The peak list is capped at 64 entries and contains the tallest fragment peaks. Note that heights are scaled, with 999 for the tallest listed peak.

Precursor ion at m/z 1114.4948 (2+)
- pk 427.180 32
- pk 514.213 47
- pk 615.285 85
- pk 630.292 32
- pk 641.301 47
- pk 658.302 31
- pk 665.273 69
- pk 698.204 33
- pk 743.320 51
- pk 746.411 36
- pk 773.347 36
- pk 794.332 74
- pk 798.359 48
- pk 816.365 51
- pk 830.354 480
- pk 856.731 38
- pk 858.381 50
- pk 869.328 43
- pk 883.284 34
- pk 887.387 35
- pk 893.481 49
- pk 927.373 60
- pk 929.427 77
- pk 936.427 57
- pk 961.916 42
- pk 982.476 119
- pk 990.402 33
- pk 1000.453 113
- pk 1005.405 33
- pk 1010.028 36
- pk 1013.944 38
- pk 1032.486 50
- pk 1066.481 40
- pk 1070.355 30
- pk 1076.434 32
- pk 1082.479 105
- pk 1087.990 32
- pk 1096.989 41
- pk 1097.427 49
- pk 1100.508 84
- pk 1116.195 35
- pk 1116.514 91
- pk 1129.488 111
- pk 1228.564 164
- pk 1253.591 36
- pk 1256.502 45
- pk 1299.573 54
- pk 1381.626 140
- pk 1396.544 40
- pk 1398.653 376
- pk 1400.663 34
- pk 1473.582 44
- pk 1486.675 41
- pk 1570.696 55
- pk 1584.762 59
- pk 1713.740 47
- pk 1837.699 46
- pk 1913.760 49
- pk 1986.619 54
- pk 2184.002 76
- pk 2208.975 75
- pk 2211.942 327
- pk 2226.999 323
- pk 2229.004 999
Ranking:
  NSVDELNNNVEAVSQTSSSSF	highly likely, 90%
Modifications: none; Molecular formula: C90H142N26O40; Precursor mass error: -5.7 ppm; Bond coverage: 9 of 20; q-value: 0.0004; Protein match: Fibrinogen beta chain (FGB, P02675); Observed mass: 2226.975 Da; Specificity: one end was not made by the enzyme
What each peak is:
830.354,y8
1398.653,b13
1228.564,b11
1381.626,b13-NH3
1000.453,b9
1129.488,y11
1082.479,b10-NH3
929.427,y9
1570.696,y15
1299.573,b12
743.320,y7
514.213,y5
427.180,y4
658.302,b6

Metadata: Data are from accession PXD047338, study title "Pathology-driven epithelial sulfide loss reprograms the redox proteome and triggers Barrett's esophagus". Biological source: Homo sapiens. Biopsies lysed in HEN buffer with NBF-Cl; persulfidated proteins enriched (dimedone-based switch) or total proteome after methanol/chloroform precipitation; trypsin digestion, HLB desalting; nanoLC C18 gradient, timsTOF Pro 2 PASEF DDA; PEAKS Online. Sample details: material: esophageal biopsy. Digested with trypsin. Analysis was carried out on timsTOF Pro 2.